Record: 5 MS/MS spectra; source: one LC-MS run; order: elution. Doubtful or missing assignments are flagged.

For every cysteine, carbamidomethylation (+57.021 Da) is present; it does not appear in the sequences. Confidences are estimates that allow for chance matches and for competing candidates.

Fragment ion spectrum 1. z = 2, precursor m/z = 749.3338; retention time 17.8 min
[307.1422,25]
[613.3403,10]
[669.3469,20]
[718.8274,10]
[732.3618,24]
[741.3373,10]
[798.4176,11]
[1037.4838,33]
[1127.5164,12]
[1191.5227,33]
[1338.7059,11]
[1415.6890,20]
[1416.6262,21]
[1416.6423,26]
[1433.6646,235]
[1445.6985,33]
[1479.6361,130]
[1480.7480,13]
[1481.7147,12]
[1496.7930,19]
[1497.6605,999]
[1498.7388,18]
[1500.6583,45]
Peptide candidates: {"LRNQTGAGMM(ox)DCK": "55%", "LRNQTGAGM(ox)MDCK": "35%"}
The site of the modification is ambiguous.
From protein: Elongation factor Ts (tsf, A0A3M7L7Q4)
Peaks accounted for, assuming the first:
307.1422 → y2
613.3403 → b5
798.4176 → b8
1191.5227 → b11
1497.6605 → parent

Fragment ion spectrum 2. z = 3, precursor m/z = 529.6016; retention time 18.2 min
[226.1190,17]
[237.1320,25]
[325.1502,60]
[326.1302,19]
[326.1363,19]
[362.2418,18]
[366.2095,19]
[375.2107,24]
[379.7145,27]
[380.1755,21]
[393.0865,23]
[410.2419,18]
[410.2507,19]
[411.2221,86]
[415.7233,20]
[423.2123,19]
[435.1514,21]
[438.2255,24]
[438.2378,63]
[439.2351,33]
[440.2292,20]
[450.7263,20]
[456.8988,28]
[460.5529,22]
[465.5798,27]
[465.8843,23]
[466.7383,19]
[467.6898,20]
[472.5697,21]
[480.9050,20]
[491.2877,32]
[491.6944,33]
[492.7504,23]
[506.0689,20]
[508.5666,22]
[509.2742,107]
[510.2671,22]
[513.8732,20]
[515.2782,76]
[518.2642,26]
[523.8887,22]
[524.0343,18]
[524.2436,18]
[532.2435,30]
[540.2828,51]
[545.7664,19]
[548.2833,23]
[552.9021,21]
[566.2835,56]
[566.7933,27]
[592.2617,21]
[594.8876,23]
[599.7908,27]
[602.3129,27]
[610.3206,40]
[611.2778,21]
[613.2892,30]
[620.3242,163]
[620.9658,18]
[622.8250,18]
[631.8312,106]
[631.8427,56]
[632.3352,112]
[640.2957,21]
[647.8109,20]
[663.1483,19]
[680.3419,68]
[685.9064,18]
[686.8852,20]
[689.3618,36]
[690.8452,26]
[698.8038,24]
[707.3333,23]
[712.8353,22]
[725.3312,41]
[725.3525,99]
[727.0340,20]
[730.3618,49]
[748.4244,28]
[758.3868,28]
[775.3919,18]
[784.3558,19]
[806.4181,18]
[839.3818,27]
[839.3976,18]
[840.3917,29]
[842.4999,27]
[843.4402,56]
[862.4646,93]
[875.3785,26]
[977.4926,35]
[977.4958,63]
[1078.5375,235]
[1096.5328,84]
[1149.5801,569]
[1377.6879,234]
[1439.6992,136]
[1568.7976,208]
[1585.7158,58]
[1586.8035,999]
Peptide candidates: {"(pyro)-QAAAIAGDNPEKYQK": "45%"}
Peaks accounted for:
1078.5375 → y9
631.8312 → y11^2+
325.1502 → b4
438.2378 → b5
509.2742 → b6
566.2835 → b7
1149.5801 → b12
775.3919 → y6-NH3
622.8250 → y11-H2O^2+
548.2833 → b7-H2O
875.3785 → b10-NH3
647.8109 → b13-H2O^2+
226.1190 → a3
410.2419 → a5
632.3352 → y11^2+ isotope

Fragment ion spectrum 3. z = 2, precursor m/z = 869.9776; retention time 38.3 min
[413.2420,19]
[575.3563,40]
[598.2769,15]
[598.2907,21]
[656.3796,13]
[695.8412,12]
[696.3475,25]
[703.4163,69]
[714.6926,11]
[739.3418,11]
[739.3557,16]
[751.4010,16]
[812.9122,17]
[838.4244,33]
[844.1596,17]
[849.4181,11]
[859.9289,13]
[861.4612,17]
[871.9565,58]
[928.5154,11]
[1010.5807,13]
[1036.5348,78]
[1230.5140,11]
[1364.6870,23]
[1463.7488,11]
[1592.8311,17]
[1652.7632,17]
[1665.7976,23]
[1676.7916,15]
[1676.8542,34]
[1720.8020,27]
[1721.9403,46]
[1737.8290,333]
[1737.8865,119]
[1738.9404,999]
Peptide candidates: {"KFVSLQPEIVSYNSK": "90%"}
Calculated mass: 1737.9301 Da
From protein: Ecotin (D1632_08675, A0A3M7LAA9)
Peaks accounted for:
598.2769 → y5
1036.5348 → y9
1364.6870 → y12
1463.7488 → y13
575.3563 → b5
703.4163 → b6
1592.8311 → b14
861.4612 → parent-NH3^2+
1738.9404 → parent

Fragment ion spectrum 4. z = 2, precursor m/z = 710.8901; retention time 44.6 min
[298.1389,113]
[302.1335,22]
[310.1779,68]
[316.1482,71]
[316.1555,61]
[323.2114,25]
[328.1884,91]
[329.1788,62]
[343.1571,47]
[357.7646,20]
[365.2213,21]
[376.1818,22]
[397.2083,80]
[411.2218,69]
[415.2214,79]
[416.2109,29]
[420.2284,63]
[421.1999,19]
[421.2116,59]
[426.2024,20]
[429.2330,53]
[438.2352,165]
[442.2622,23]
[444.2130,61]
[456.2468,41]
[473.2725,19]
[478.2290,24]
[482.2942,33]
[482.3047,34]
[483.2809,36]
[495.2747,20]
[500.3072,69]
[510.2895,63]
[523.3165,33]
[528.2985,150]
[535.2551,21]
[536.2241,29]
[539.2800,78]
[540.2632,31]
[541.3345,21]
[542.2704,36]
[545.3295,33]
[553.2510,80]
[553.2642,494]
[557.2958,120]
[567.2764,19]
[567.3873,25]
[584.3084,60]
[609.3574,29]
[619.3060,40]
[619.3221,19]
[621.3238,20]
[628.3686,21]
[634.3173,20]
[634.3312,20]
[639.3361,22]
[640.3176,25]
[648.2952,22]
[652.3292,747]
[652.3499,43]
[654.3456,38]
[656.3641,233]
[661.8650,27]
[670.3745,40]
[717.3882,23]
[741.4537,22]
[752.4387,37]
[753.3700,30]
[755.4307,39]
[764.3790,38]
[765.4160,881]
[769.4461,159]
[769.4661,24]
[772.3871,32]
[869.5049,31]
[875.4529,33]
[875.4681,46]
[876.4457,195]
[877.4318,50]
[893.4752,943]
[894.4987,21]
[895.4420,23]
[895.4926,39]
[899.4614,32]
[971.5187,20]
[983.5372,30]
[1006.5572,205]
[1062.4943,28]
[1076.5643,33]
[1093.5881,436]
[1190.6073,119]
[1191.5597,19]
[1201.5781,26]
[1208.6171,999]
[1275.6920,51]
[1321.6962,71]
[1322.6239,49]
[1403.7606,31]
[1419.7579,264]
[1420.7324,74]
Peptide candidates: {"VLDSLQLVDQYK": "99%"}
Calculated mass: 1419.7609 Da
Peaks accounted for:
310.1779 → y2
438.2352 → y3
553.2642 → y4
652.3292 → y5
765.4160 → y6
893.4752 → y7
1006.5572 → y8
1093.5881 → y9
1208.6171 → y10
1321.6962 → y11
328.1884 → b3
415.2214 → b4
528.2985 → b5
656.3641 → b6
769.4461 → b7
983.5372 → b9
421.2116 → y3-NH3
535.2551 → y4-H2O
634.3173 → y5-H2O
875.4681 → y7-H2O
876.4457 → y7-NH3
495.2747 → y8-NH3^2+
1076.5643 → y9-NH3
1190.6073 → y10-H2O
652.3499 → y11-H2O^2+
397.2083 → b4-H2O
510.2895 → b5-H2O
639.3361 → b6-NH3
500.3072 → a5
628.3686 → a6
741.4537 → a7
298.1389 → internal LDS-H2O
316.1482 → internal LDS
429.2330 → internal LDSL
444.2130 → internal DSLQ
456.2468 → internal QLVD

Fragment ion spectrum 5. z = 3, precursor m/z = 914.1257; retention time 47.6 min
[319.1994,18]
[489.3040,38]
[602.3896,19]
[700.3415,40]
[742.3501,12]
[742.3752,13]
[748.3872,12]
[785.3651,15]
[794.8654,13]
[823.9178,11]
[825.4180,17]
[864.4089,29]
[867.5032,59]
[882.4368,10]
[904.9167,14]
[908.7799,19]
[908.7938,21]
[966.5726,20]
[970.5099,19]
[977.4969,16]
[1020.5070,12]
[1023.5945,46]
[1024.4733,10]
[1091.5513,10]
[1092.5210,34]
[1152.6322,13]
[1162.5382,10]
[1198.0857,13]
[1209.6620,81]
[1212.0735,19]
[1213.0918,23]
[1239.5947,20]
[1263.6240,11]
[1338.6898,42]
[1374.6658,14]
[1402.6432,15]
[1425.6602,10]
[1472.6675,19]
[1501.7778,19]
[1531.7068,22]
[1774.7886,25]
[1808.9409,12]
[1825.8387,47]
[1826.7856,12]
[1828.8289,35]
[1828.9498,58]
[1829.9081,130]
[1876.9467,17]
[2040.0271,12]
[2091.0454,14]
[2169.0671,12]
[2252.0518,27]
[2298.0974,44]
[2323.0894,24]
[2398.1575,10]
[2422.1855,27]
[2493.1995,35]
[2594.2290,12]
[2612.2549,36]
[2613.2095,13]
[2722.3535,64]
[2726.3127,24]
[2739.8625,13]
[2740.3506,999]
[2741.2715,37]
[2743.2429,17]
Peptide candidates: {"KSQVEEYLDFYEGEGVQHIAVATK": "99%"}
Calculated mass: 2739.3392 Da
From protein: 4-hydroxyphenylpyruvate dioxygenase (hppD, A0A3M7THX7)
Peaks accounted for:
319.1994 → y3
489.3040 → y5
602.3896 → y6
867.5032 → y8
966.5726 → y9
1023.5945 → y10
1152.6322 → y11
1209.6620 → y12
1338.6898 → y13
1501.7778 → y14
882.4368 → y16^2+
1876.9467 → y17
2040.0271 → y18
1020.5070 → y18^2+
2169.0671 → y19
2298.0974 → y20
2612.2549 → y23
864.4089 → b7
977.4969 → b8
1092.5210 → b9
1239.5947 → b10
1402.6432 → b11
1531.7068 → b12
794.8654 → b13^2+
1774.7886 → b15
2252.0518 → b19
2323.0894 → b20
2422.1855 → b21
2493.1995 → b22
2594.2290 → b23
742.3752 → y14-H2O^2+
1374.6658 → a11
2740.3506 → parent

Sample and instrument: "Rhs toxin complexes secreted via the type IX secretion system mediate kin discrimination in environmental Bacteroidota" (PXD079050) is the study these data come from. This sample is of Chryseobacterium nematophagum origin. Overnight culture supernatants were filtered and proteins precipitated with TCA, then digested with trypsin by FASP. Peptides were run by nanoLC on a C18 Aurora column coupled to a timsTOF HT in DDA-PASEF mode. Sample conditions: material: culture supernatant (secreted proteins); genotype: wild type; time: overnight culture; extract: TCA precipitation. Proteolysis was carried out with trypsin. MS/MS acquired on timsTOF HT.